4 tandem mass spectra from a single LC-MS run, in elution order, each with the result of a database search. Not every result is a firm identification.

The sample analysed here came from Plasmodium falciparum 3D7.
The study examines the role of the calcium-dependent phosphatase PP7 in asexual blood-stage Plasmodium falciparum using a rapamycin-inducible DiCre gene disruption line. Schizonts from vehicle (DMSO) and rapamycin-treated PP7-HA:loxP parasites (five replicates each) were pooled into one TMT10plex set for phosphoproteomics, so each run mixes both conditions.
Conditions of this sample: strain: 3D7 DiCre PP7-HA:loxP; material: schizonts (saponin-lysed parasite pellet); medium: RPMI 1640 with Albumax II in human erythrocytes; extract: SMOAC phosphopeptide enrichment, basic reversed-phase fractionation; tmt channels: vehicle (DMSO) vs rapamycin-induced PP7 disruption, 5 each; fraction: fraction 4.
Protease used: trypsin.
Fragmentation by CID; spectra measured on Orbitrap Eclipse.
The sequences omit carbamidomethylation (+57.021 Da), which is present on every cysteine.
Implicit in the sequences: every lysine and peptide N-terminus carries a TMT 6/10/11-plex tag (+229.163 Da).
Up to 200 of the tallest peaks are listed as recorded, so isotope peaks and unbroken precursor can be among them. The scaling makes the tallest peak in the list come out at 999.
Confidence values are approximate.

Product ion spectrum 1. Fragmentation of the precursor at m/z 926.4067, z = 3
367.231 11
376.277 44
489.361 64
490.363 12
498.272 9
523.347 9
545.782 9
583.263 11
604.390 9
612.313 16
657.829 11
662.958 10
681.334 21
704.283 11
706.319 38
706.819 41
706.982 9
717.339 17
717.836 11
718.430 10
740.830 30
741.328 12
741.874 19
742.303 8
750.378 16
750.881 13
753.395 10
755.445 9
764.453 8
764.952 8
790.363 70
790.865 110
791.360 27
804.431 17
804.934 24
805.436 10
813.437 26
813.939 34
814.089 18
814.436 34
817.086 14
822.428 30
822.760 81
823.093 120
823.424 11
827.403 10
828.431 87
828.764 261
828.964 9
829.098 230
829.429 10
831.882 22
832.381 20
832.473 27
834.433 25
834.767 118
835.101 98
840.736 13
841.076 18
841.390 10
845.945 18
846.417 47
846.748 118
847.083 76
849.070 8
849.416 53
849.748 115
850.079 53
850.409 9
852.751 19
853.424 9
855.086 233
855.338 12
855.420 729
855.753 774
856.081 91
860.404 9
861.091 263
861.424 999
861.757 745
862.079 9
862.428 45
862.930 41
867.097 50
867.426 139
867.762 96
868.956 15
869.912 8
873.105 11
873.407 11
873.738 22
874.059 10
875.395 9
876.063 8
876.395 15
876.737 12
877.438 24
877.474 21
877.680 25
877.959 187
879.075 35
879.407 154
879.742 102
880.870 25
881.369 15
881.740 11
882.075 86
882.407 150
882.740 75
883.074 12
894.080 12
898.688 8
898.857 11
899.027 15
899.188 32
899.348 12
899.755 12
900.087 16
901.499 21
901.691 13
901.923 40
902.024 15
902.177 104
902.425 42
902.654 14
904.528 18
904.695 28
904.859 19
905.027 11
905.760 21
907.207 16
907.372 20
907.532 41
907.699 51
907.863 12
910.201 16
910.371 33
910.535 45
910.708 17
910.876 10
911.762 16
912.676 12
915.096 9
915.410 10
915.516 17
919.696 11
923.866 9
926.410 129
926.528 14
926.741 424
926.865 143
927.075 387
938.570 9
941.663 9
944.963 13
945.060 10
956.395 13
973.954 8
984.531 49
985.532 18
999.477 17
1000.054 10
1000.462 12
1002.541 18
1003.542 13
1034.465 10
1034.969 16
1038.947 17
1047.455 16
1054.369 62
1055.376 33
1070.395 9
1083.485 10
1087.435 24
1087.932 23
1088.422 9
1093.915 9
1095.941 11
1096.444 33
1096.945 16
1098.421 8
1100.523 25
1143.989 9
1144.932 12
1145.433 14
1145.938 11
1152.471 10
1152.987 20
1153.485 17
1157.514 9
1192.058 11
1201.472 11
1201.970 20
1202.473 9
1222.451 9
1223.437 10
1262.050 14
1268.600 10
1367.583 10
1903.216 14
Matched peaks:
  926.41 precursor+++
  790.87 b_9-H3PO4++ M+1
  790.36 b_9-H3PO4++
  489.36 y_2
  1054.37 b_6
  376.28 y_1
  706.82 b_7++ M+1
  706.32 b_7++
  813.94 y_10-H3PO4++ M+1
  814.44 y_10-H3PO4++ M+2
  1055.38 b_6 M+1
  740.83 b_8-H3PO4++
  791.36 b_9-H3PO4++ M+2
  832.47 y_5
  813.44 y_10-H3PO4++
  880.87 b_10-H2O++
  1100.52 y_7
  901.50 y_6-H3PO4
  681.33 b_4-H3PO4
  1201.97 b_15++ M+1
  1002.54 y_7-H3PO4
  999.48 y_6
  612.31 b_3
  1034.97 y_13-H3PO4++ M+1
  881.37 b_10-H2O++ M+1
  1145.43 b_14++ M+1
  956.40 b_6-H3PO4
  1003.54 y_7-H3PO4 M+1
  490.36 y_2 M+1
  1144.93 b_14++
  741.33 b_8-H3PO4++ M+1
  367.23 b_1
  1095.94 b_14-H3PO4++
  1201.47 b_15++
  1145.94 b_14++ M+2
  1083.49 y_7-NH3
  1034.47 y_13-H3PO4++
  1268.60 y_9-H3PO4
  718.43 y_4
  853.42 y_10-H2O++
  604.39 y_3
  498.27 b_2
  1202.47 b_15++ M+2
Best candidate: HMNS[Phospho]CDKS[Phospho]VTS[Phospho]NNDIK
Reliability: favoured, 70%
Not ruled out: HMNS[Phospho]CDKS[Phospho]VT[Phospho]SNNDIK (outside chance, 20%)
The site of the modification is ambiguous.
Taxon: Plasmodium falciparum
Measured neutral mass: 2776.198 Da

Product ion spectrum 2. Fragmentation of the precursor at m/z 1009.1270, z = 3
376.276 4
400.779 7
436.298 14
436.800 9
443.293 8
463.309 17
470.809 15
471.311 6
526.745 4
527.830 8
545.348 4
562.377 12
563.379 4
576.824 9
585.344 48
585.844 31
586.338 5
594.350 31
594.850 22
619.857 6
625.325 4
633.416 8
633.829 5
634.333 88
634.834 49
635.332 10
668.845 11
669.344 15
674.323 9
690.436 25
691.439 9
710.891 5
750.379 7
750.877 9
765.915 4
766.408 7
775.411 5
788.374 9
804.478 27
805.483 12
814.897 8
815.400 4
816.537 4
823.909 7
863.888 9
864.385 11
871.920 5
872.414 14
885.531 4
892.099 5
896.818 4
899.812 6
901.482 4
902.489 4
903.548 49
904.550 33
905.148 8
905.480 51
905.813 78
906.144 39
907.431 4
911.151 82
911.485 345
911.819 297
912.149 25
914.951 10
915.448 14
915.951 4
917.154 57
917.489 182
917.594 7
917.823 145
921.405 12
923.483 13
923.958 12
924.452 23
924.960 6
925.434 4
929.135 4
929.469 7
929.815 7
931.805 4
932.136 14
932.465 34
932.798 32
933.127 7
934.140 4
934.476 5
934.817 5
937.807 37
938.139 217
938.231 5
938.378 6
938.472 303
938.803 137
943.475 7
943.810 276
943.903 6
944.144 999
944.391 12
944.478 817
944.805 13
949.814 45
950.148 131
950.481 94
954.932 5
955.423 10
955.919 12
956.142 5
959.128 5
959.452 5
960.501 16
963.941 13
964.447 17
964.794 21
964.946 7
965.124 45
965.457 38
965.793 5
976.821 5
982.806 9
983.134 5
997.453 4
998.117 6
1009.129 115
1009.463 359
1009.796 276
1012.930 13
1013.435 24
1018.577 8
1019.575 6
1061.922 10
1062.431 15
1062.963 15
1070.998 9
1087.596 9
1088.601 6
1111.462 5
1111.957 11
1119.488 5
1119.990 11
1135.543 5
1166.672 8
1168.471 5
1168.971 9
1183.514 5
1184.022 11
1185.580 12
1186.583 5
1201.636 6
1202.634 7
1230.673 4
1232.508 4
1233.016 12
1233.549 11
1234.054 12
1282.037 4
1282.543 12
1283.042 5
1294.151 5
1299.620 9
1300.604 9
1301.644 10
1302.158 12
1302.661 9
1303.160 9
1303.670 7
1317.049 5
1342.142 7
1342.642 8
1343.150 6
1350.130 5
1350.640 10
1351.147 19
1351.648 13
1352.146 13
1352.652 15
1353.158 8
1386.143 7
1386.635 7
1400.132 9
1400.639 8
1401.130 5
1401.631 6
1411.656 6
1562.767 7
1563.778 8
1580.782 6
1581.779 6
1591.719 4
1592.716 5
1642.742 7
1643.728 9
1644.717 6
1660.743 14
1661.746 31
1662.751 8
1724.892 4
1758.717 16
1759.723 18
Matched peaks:
  1009.46 precursor+++ M+1
  1009.80 precursor+++ M+2
  1009.13 precursor+++
  634.33 b_7++
  634.83 b_7++ M+1
  903.55 y_7
  585.34 b_7-H3PO4++
  904.55 y_7 M+1
  585.84 b_7-H3PO4++ M+1
  804.48 y_6
  690.44 y_5
  1013.44 b_13-H3PO4++ M+1
  1759.72 y_13 M+1
  463.31 y_2
  1758.72 y_13
  1062.43 b_13++ M+1
  470.81 b_5-H3PO4++
  669.34 b_8-H3PO4++ M+1
  1660.74 y_13-H3PO4
  436.30 b_4++
  1012.93 b_13-H3PO4++
  805.48 y_6 M+1
  1185.58 y_9
  955.92 b_12-H3PO4++ M+1
  562.38 y_3
  1282.54 b_18++ M+1
  1111.96 b_14++ M+1
  668.85 b_8-H3PO4++
  1184.02 b_17-H3PO4++ M+1
  1119.99 b_15-H3PO4++ M+1
  864.39 b_10++ M+1
  1061.92 b_13++
  635.33 b_7++ M+2
  955.42 b_12-H3PO4++
  1087.60 y_9-H3PO4
  691.44 y_5 M+1
  576.82 b_6++
  1299.62 y_10
  750.88 b_9-H3PO4++ M+1
  436.80 b_4++ M+1
  1168.97 b_15++ M+1
  863.89 b_10++
  814.90 b_10-H3PO4++
  633.42 y_4
  1018.58 y_8
  527.83 b_6-H3PO4++
  443.29 b_2
  1202.63 y_10-H3PO4 M+1
  750.38 b_9-H3PO4++
  400.78 b_3++
  1019.58 y_8 M+1
  1201.64 y_10-H3PO4
  1088.60 y_9-H3PO4 M+1
  471.31 b_5-H3PO4++ M+1
  871.92 b_11-H3PO4++
  1119.49 b_15-H3PO4++
  1283.04 b_18++ M+2
  1168.47 b_15++
  1183.51 b_17-H3PO4++
  1111.46 b_14++
  1186.58 y_9 M+1
  1592.72 y_12 M+1
  1317.05 b_19-NH3++
  1591.72 y_12
  376.28 y_1
  885.53 y_7-H2O
  815.40 b_10-H3PO4++ M+1
  1232.51 b_17++
  625.33 b_7-H2O++
  1282.04 b_18++
  563.38 y_3 M+1
  545.35 y_3-NH3
Best candidate: GRKAS[Phospho]NDS[Phospho]YENS[Phospho]DVNGAVSK
Reliability: probable, 85%
Not ruled out: none close
Monoisotopic mass: 3024.3601 Da
Precursor error: -0.3 ppm
Taxon: Plasmodium falciparum
Measured neutral mass: 3024.359 Da

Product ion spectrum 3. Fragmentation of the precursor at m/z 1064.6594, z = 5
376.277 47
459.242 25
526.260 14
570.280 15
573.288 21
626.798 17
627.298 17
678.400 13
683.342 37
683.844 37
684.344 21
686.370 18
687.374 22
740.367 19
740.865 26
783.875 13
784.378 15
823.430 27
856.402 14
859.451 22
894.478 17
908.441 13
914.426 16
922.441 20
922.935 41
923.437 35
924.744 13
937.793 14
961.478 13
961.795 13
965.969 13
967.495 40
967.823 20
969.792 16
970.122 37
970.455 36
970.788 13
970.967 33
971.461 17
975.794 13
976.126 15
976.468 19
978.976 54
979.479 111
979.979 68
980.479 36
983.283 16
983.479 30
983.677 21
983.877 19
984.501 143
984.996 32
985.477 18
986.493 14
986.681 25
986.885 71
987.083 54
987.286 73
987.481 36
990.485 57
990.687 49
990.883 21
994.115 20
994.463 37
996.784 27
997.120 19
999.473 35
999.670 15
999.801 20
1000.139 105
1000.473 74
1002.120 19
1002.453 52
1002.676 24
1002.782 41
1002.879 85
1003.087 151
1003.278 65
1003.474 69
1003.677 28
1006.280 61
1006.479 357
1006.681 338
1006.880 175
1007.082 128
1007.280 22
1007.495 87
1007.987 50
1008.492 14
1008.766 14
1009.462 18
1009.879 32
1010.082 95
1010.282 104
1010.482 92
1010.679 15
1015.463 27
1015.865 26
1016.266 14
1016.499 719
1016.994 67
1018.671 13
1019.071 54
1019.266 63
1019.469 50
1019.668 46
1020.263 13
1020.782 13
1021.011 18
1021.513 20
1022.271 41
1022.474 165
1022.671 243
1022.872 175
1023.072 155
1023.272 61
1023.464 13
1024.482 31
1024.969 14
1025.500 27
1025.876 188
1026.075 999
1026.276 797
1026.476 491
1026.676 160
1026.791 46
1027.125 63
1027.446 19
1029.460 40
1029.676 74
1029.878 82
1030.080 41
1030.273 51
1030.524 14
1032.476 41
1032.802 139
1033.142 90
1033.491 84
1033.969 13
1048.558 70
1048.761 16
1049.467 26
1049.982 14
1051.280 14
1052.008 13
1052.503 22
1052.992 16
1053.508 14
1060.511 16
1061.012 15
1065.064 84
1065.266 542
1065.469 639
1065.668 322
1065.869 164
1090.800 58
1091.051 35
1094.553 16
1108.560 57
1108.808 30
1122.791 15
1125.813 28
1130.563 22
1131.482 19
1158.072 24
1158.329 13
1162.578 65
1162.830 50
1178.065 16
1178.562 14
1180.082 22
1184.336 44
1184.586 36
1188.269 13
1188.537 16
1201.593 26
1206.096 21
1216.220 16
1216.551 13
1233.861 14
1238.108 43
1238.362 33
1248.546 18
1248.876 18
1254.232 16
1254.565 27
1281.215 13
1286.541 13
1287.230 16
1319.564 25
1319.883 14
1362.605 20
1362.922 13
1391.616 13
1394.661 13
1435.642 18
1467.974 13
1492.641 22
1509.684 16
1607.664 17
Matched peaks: no ion series assigned
Best candidate: no reliable match
Measured neutral mass: 5318.261 Da

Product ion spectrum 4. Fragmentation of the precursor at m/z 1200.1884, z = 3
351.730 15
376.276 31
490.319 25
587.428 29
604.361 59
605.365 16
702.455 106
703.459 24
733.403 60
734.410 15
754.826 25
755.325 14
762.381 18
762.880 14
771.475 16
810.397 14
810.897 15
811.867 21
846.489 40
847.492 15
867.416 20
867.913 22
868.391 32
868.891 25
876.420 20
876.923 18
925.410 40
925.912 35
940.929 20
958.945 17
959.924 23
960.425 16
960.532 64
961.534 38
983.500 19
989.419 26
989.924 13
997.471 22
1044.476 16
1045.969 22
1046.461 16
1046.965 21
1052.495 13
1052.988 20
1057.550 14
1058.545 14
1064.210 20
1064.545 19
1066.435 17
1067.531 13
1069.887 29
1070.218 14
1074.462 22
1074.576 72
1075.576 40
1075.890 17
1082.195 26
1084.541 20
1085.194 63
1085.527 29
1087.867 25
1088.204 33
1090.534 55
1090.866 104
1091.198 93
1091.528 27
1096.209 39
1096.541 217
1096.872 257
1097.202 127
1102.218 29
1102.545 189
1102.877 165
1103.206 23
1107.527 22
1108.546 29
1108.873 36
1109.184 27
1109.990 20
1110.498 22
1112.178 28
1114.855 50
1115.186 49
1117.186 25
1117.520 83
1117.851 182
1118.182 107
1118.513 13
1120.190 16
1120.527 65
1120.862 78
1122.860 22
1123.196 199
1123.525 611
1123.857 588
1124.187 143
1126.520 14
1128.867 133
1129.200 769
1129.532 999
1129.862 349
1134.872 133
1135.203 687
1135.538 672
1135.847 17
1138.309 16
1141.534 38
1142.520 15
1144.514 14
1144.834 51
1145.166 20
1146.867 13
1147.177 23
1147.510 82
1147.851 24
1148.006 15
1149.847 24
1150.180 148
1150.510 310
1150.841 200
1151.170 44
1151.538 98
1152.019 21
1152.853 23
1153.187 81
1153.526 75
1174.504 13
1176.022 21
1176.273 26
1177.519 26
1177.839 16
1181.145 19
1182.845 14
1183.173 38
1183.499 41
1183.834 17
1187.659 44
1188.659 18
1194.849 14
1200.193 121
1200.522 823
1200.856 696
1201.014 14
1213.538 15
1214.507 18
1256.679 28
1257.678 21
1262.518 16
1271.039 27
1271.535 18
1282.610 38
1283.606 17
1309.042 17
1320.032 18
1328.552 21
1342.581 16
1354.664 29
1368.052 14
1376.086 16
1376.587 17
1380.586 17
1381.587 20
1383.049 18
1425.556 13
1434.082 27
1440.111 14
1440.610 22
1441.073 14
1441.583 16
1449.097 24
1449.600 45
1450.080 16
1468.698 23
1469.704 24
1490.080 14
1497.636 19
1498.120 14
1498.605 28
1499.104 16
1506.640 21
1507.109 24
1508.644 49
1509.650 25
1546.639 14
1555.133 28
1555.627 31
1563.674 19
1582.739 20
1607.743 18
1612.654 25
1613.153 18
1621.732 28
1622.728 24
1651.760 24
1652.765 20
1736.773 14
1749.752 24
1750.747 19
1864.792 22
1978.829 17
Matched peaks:
  1200.19 precursor+++
  702.46 b_2
  1074.58 y_7
  960.53 y_6
  733.40 y_4
  604.36 y_3
  1508.64 b_8
  1187.66 y_8
  846.49 y_5
  1075.58 y_7 M+1
  925.41 b_11++
  961.53 y_6 M+1
  1282.61 b_7-H3PO4
  925.91 b_11++ M+1
  868.39 b_10++
  376.28 y_1
  1555.63 b_21++ M+1
  587.43 b_1
  1354.66 y_9
  1621.73 b_9
  1256.68 y_9-H3PO4
  1555.13 b_21++
  1271.04 b_17-H3PO4++
  989.42 y_14++
  1509.65 b_8 M+1
  868.89 b_10++ M+1
  490.32 y_2
  754.83 b_8++
  1651.76 y_12-H3PO4
  1749.75 y_12
  1469.70 y_10 M+1
  703.46 b_2 M+1
  1622.73 b_9 M+1
  1468.70 y_10
  959.92 b_12-H3PO4++
  1110.50 y_16++ M+1
  1045.97 y_15++
  1257.68 y_9-H3PO4 M+1
  1652.77 y_12-H3PO4 M+1
  1582.74 y_11
  1381.59 b_7 M+1
  1084.54 b_5
  1109.99 y_16++
  876.42 b_11-H3PO4++
  1750.75 y_12 M+1
  983.50 b_4
  1271.54 b_17-H3PO4++ M+1
  1188.66 y_8 M+1
  762.38 b_9-H3PO4++
  876.92 b_11-H3PO4++ M+1
  1380.59 b_7
  1283.61 b_7-H3PO4 M+1
  960.43 b_12-H3PO4++ M+1
  605.37 y_3 M+1
  771.48 b_3-H3PO4
  351.73 b_2++
  734.41 y_4 M+1
  847.49 y_5 M+1
  1058.55 y_7-NH3 M+1
  755.33 b_8++ M+1
  762.88 b_9-H3PO4++ M+1
  1057.55 y_7-NH3
  989.92 y_14++ M+1
  1174.50 y_17++
Best candidate: KDS[Phospho]NTS[Phospho]EQLNNS[Phospho]NNS[Phospho]LNNLENNK
Reliability: favoured, 80%
Not ruled out: KDS[Phospho]NT[Phospho]SEQLNNS[Phospho]NNS[Phospho]LNNLENNK (outside chance, 10%); KDSNT[Phospho]S[Phospho]EQLNNS[Phospho]NNS[Phospho]LNNLENNK (outside chance, 5%)
The site of the modification is ambiguous.
Taxon: Plasmodium falciparum
Measured neutral mass: 3597.543 Da